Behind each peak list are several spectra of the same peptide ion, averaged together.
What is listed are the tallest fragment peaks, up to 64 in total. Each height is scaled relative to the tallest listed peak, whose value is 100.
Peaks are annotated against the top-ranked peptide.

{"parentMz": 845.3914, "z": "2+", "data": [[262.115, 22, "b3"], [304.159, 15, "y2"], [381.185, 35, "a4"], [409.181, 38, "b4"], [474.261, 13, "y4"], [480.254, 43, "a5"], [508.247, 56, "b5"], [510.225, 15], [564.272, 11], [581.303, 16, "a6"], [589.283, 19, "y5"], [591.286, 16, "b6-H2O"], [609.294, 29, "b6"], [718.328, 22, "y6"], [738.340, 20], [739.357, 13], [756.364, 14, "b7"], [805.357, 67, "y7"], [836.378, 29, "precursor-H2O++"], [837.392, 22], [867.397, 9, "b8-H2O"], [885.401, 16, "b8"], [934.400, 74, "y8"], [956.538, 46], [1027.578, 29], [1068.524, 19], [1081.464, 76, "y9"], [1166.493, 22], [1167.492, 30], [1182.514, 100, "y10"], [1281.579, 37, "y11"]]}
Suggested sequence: GFGFVTFESEDAVER (0.99)
Mods: none; Theoretical neutral mass: 1688.7682 Da; Bonds covered: 10 of 14; Stretches of unproven order: G1-G3, A12-V13, E14-R15

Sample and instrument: The sample was obtained from Zea mays. Fragmentation was done with CID.